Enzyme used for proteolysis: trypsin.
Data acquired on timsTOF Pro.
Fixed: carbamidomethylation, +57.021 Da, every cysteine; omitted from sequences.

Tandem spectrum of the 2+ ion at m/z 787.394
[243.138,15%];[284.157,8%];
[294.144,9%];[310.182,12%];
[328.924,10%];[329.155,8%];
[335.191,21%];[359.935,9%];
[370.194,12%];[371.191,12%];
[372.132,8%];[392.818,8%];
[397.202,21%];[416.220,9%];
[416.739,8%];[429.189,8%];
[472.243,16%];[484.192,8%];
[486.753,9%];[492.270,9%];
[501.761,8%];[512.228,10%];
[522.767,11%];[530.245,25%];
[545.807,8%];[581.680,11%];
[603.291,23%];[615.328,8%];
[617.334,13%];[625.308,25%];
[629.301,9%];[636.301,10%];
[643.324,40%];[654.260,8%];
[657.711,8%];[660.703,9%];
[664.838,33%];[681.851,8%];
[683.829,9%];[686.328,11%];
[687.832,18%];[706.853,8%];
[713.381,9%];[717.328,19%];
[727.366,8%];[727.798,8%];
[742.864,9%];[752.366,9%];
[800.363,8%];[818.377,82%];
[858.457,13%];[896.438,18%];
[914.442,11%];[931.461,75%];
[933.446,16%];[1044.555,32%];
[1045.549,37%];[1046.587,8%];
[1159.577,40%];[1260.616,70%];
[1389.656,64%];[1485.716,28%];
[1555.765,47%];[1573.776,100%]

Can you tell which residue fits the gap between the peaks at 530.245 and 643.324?
The observed gap, 113.079, agrees with the residue mass of leucine or isoleucine (L/I), 113.084.

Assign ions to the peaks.
335.191	y3
472.243	y4
603.291	y5
717.328	y6
818.377	y7
931.461	y8
1044.555	y9
522.767	y9++
1159.577	y10
1260.616	y11
1389.656	y12
530.245	b5
643.324	b6
800.363	y7-H2O
914.442	y8-NH3
686.328	y12-H2O++
1485.716	y13-NH3
742.864	y13-H2O++
397.202	b4-H2O
512.228	b5-H2O
625.308	b6-H2O
615.328	a6
1573.776	precursor
484.192	internal TNMH
1045.549	y9 M+1

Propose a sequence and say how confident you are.
ALETDLLTNMHTSK
How sure: 0.99
Runners-up: -

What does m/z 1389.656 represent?
Identity of m/z 1389.656: y12 - the last 12 residues (ETDLLTNMHTSK), charge 1+.

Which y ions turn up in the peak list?
y3, y4, y5, y6, y7, y8, y9, y10, y11 and y12.